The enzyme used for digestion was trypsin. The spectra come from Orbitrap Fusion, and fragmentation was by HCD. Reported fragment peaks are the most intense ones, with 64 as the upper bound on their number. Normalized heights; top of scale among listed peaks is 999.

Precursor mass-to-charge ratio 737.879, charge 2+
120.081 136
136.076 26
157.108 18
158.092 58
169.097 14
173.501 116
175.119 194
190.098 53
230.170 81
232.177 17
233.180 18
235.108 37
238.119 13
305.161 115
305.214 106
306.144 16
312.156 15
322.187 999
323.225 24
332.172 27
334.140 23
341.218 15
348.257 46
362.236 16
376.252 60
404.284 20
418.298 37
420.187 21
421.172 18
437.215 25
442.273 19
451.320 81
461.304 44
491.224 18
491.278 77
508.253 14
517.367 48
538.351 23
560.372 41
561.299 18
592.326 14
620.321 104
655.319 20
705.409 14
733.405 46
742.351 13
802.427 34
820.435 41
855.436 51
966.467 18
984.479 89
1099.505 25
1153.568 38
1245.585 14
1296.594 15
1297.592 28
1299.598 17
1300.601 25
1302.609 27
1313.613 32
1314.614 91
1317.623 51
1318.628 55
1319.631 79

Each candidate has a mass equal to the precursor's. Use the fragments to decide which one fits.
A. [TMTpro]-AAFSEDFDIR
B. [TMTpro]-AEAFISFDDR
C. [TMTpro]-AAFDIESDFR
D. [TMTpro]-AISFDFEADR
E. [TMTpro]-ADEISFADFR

Best fit: E
Match counts for b and y ions: 3 for A, 3 for B, 6 for C, 3 for D and 15 for E.

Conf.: 0.99
Ion assignments:
imm F 120.081
y1-H2O 157.108
y1-NH3 158.092
y1 175.119
int. SF 235.108
y2-NH3 305.161
cleaved tag 305.214
int. SFA 306.144
y2 322.187
int. FAD 334.140
a1 348.257
b1 376.252
y3-NH3 420.187
int. SFAD 421.172
y3 437.215
y4-NH3 491.224
b2 491.278
y4 508.253
a3 592.326
b3 620.321
y5 655.319
a4 705.409
b4 733.405
y6 742.351
b5-H2O 802.427
b5 820.435
y7 855.436
y8-H2O 966.467
y8 984.479
y9 1099.505
b8 1153.568